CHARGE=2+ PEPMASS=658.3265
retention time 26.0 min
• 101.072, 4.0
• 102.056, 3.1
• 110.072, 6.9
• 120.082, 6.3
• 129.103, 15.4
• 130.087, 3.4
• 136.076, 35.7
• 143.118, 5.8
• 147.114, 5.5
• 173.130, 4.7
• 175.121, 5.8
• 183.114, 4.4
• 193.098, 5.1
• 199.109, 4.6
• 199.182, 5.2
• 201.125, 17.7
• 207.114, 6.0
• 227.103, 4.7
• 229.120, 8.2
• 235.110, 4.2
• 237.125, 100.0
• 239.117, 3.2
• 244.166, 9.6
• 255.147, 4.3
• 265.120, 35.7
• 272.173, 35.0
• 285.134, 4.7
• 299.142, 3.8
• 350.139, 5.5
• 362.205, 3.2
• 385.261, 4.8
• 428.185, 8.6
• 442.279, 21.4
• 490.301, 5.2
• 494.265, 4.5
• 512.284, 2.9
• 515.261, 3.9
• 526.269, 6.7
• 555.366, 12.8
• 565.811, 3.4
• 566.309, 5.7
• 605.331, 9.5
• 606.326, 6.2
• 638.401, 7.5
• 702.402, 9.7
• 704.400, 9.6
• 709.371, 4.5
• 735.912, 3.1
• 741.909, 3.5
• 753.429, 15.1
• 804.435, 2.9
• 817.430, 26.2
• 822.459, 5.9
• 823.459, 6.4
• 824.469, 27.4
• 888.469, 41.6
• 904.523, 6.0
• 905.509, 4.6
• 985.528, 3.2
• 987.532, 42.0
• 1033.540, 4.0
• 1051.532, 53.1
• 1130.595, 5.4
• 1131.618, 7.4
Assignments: y1 (175.12) | y2 (272.17) | y3 (385.26) | y4 (442.28) | y5 (555.37) | y6 (702.40) | y7 (817.43) | y8 (888.47) | y9 (1051.53) | y9^2 (526.27) | b2 (265.12) | b3 (428.19) | y2-NH3 (255.15) | y6-CH4SO (638.40) | y7-CH4SO (753.43) | y8-CH4SO (824.47) | y9-CH4SO (987.53) | a2 (237.13) | internal YA-CO (207.11) | internal YA (235.11) | internal YAD (350.14) | Y immonium (136.08)
Peptide call: TYYADM[+15.9949]LGIPR, very high
Mods: oxidation on M6
Calculated monoisotopic mass: 1314.6278 Da
Cleavages seen: 9 of 10
Source protein: NADH:ubiquinone oxidoreductase (C3Y92_00840, A0A4V0YQC9)
Protein positions: 346-356
Residues the ladder does not order: T1-Y2
Apparently also in the isolation window: EVIFHTLPESLVDKNTK (3+), giving y1 (147.11) | b2 (229.12) | y3 (362.21) | y4 (490.30) | y5 (605.33) | y6 (704.40)

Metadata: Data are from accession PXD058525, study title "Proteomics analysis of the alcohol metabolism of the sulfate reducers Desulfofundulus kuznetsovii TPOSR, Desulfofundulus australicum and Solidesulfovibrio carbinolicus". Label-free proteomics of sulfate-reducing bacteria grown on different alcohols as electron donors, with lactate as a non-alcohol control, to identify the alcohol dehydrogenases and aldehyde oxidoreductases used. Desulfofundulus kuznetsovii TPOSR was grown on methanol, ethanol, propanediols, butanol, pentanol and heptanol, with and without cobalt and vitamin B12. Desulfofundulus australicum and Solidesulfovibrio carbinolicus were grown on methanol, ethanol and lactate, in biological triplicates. Sample conditions: material: cells; genotype: wild type; treatment: electron donor: ethanol; dose: 20 mM; medium: sulfate basal medium with cobalt and vitamin B12; time: mid-exponential phase. The peptides result from digestion with trypsin. The spectra come from Orbitrap Exploris 480, and fragmentation was by HCD.